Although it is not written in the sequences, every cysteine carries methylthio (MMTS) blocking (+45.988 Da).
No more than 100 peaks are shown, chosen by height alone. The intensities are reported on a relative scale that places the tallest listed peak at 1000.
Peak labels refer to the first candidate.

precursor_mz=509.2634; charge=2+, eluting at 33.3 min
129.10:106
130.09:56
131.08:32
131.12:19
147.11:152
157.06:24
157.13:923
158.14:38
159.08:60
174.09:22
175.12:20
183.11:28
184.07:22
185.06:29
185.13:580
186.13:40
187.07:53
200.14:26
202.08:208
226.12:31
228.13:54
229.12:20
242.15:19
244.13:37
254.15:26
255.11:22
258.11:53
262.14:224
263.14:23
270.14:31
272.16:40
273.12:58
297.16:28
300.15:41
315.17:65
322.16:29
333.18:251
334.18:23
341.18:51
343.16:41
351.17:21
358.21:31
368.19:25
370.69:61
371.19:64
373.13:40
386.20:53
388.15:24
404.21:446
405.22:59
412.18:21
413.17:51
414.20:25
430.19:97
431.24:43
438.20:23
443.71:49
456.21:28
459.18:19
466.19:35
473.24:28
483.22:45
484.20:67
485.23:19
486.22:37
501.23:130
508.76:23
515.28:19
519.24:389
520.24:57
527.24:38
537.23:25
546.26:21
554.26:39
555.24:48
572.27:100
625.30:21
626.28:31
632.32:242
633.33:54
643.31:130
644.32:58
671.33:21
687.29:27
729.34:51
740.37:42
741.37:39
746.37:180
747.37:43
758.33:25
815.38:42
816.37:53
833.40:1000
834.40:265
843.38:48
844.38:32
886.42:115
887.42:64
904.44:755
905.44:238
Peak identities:
  129.10 y1-18
  130.09 y1-17
  131.08 int. AS-28
  147.11 y1
  157.13 a2
  158.14 a2 iso1
  159.08 int. AS
  174.09 int. SN-28
  184.07 int. SN-18
  185.13 b2
  186.13 b2 iso1
  187.07 int. DA
  200.14 int. NL-28
  202.08 int. SN
  228.13 int. NL
  229.12 int. LD
  244.13 y2-18
  254.15 b3-18
  255.11 int. ASN-18
  258.11 int. DAA
  262.14 y2
  263.14 y2 iso1
  272.16 b3
  273.12 int. ASN
  300.15 int. LDA
  315.17 y3-18
  333.18 y3
  334.18 y3 iso1
  343.16 int. NLD
  358.21 a4
  368.19 b4-18
  371.19 int. LDAA
  373.13 int. DAAD
  386.20 b4
  404.21 y4
  405.22 y4 iso1
  414.20 int. NLDA
  430.19 int. SNLD
  443.71 y9-18^2
  501.23 y5-18
  519.24 y5
  520.24 y5 iso1
  632.32 y6
  633.33 y6 iso1
  729.34 y7-17
  746.37 y7
  747.37 y7 iso1
  815.38 y8-18
  816.37 y8-17
  833.40 y8
  834.40 y8 iso1
  886.42 y9-18
  887.42 y9-18 iso1
  904.44 y9
  905.44 y9 iso1
Proposed sequence: IASNLDAADK
Reliability: 99%
Modified residues: none | Elemental formula: C42H72N12O17 | Theoretical neutral mass: 1016.5138 Da | Intensity explained: 83% | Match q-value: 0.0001 | From protein: Uncharacterized protein (AXG93_3506s1130, A0A176VKF2) | Position in protein: 564-573 | Species: Marchantia polymorpha | Neutral mass: 1016.512 Da | Residues the ladder does not order: none

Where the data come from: Species: Marchantia polymorpha. The protease used was trypsin. The spectra come from Orbitrap Exploris 480, and fragmentation was by HCD.